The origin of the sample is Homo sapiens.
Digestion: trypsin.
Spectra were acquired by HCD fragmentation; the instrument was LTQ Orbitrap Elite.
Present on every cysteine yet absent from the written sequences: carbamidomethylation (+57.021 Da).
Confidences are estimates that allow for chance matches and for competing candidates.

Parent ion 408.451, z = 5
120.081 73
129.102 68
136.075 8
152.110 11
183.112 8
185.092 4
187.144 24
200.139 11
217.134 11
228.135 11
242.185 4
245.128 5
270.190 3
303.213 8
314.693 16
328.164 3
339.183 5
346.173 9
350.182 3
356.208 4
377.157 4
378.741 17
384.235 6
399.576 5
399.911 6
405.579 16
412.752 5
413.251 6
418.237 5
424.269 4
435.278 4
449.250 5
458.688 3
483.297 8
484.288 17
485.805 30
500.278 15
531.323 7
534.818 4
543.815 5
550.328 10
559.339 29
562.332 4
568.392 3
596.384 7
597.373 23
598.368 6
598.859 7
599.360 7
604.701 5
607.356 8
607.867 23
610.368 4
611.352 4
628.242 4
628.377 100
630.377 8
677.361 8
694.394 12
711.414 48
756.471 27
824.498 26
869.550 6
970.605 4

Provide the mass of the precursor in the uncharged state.
The calculation (m/z − 1.00728) × 5 returns 2037.219 Da.

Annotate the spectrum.
120.081 Imm-F; 129.102 y1-H2O; 152.110 y2 2+; 200.139 a2; 217.134 int PF-CO; 228.135 b2; 242.185 int IK; 245.128 int PF; 270.190 int IR; 303.213 y2; 314.693 y5 2+; 328.164 int PFT-H2O; 346.173 int PFT; 378.741 y6 2+; 384.235 int NIR; 405.579 y10 3+; 412.752 b7 2+; 413.251 b7 2+ M+1; 418.237 y3; 435.278 y7 2+; 484.288 int RVLD; 485.805 y8 2+; 531.323 y4; 534.818 b9 2+; 550.328 y9-H2O 2+; 559.339 y9 2+; 568.392 a5; 596.384 b5; 598.859 y10-H2O 2+; 599.360 y10-NH3 2+; 607.867 y10 2+; 610.368 y5-H2O; 611.352 y5-NH3; 628.377 y5; 756.471 y6; 824.498 b7; 869.550 y7; 970.605 y8

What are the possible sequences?
INIRVLDPFTIKPLDRK
Est. probability: 0.90
Lower-ranked matches: INIRVDLPFTIKPLDRK (0.10)
The order of two neighbouring residues is in doubt.

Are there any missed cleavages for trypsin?
Yes; the enzyme missed 2, after R4 and R16.